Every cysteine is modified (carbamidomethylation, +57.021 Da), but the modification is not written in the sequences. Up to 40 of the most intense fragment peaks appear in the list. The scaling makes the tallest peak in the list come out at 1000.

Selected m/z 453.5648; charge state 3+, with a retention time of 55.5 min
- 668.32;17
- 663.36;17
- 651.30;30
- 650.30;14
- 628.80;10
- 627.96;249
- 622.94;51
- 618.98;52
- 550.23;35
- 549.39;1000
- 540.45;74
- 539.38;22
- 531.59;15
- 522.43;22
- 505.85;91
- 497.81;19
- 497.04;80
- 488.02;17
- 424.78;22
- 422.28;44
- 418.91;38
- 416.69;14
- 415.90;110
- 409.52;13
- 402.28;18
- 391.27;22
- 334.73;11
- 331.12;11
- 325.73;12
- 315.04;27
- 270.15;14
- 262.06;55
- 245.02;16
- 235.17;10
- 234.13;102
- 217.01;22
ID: NFSQTIEHLNR
Posterior probability: 99%
Chemical formula: C58H91N19O19
Matched intensity: 62%
Cleavages seen: 5 of 10
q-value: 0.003
Protein: Uncharacterized protein (mhp385, Q600R9)
Residues: 460-470
Taxon: Mesomycoplasma hyopneumoniae
Observed mass: 1357.673 Da
What each peak is: 234.13: a2+, 262.06: b2+, 391.27: y6++, 415.90: y10+++, 505.85: y8++, 539.38: y4+, 549.39: y9++, 622.94: y10++, 651.30: y5-NH3+

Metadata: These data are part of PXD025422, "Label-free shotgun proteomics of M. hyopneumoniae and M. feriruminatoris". The study covers Mesomycoplasma hyopneumoniae 232 and Mycoplasma feriruminatoris. Sample details: strain: 232; material: cells; medium: Hayflick medium without glucose with 0.5% sodium pyruvate; time: 48 h growth. Protease: trypsin. Which instrument and fragmentation? LTQ Orbitrap Velos and CID. Fragment tolerance: 0.5 m/z.